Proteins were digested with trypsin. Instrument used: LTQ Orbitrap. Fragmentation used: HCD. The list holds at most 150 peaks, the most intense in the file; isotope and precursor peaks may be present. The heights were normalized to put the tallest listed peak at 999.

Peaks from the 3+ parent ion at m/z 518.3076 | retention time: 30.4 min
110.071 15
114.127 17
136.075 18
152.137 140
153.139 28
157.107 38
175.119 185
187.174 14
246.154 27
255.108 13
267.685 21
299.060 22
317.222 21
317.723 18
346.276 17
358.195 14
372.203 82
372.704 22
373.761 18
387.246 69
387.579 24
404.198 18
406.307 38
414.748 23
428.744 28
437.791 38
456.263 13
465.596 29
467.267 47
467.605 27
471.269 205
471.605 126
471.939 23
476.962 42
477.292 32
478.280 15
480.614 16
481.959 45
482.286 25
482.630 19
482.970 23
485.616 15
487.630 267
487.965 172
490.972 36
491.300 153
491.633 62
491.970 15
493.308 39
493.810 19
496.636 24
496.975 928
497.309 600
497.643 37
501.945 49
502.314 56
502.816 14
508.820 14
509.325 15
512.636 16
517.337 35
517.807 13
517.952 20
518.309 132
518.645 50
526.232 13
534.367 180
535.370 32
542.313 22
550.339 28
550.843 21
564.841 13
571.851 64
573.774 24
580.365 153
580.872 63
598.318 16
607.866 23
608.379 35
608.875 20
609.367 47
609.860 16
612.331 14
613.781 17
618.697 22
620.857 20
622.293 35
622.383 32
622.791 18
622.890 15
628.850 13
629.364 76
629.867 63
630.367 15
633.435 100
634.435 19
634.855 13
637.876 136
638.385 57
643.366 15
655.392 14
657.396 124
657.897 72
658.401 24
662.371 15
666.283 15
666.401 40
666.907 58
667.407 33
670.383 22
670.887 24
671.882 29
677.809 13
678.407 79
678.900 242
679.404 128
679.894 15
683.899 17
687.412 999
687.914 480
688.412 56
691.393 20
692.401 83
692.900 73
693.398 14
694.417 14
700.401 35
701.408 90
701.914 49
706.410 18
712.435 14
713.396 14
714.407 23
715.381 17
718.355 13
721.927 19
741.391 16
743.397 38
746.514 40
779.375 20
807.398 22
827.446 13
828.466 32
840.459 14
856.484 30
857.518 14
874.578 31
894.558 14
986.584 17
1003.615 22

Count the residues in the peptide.
A total of 12 residues.

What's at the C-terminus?
R, arginine.

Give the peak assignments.
687.412  y11++
496.975  parent-CH4SO+++
497.309  parent-CH4SO+++ 13C
687.914  y11++ 13C
678.900  y11-NH3++
175.119  y1
534.367  y4
580.365  y9++
637.876  y10++
518.309  parent+++
679.404  y11-NH3++ 13C
633.435  y5
678.407  y11-H2O++
629.364  y10-NH3++
387.246  y9+++
571.851  y9-NH3++
580.872  y9++ 13C
629.867  y10-NH3++ 13C
502.314  y8++
688.412  y11++ 13C2
518.645  parent+++ 13C
746.514  y6
493.308  y8-H2O++
406.307  y3
743.397  b6-CH4SO
157.107  y1-H2O
437.791  y7++
497.643  parent-CH4SO+++ 13C2
535.370  y4 13C
874.578  y7
856.484  b7-CH4SO
246.154  y2
387.579  y9+++ 13C
1003.615  y8
807.398  b6
317.222  y5++
267.685  y4++
493.810  y8-H2O++ 13C
634.435  y5 13C
373.761  y6++
404.198  b6++
317.723  y5++ 13C
986.584  y8-NH3
512.636  parent-NH3+++
630.367  y10-NH3++ 13C2
502.816  y8++ 13C

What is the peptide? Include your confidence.
- (+32.06)-M(+15.99)VDREQLVQK(+32.06)AR (prob. 0.90)